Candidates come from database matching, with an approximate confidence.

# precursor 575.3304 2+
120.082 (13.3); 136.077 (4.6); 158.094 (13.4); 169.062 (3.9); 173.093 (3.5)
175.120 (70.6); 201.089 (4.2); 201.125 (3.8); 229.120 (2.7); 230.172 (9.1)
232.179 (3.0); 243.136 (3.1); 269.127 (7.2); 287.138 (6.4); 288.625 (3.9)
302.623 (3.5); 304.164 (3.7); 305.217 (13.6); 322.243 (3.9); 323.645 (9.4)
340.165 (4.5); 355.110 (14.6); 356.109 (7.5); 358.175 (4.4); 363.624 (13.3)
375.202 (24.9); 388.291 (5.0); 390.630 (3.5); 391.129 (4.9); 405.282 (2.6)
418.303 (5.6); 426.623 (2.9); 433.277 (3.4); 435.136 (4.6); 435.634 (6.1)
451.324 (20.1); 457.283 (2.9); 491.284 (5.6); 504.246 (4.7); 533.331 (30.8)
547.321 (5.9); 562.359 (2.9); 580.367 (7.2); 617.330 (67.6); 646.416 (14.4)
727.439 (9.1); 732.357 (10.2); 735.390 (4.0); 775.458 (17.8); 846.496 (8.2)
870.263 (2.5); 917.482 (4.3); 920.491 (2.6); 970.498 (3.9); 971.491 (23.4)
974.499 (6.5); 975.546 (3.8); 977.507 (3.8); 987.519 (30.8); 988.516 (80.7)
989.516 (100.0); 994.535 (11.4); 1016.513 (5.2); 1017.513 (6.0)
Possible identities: {"[TMTpro]-IDLEAER": "75%", "[TMTpro]-LDIEAER": "20%"}
I/L variants: identical fragment masses.
Measured neutral mass: 1148.646 Da
Peak assignments, taking the likeliest candidate: 158.094 y1-NH3, 175.120 y1, 287.138 y2-NH3, 304.164 y2, 305.217 intact tag, 358.175 y3-NH3, 375.202 y3, 418.303 b1, 504.246 y4, 533.331 b2, 617.330 y5, 646.416 b3, 732.357 y6, 775.458 b4, 846.496 b5, 975.546 b6

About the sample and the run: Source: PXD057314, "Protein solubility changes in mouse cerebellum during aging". The sample was taken from Mus musculus. The study examines how protein solubility in mouse cerebellum changes with age, profiling soluble and insoluble (insolubilome) tissue fractions. Samples were pooled in one 18-plex TMT set, and each run is one basic pH reverse phase fraction of that pooled mix. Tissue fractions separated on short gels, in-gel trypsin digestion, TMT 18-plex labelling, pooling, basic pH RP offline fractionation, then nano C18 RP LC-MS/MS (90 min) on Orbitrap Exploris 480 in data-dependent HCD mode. Sample details: run type: fraction series; material: cerebellum; fraction: 42. Proteins were subjected to digestion with trypsin. Acquired on Orbitrap Exploris 480 with HCD.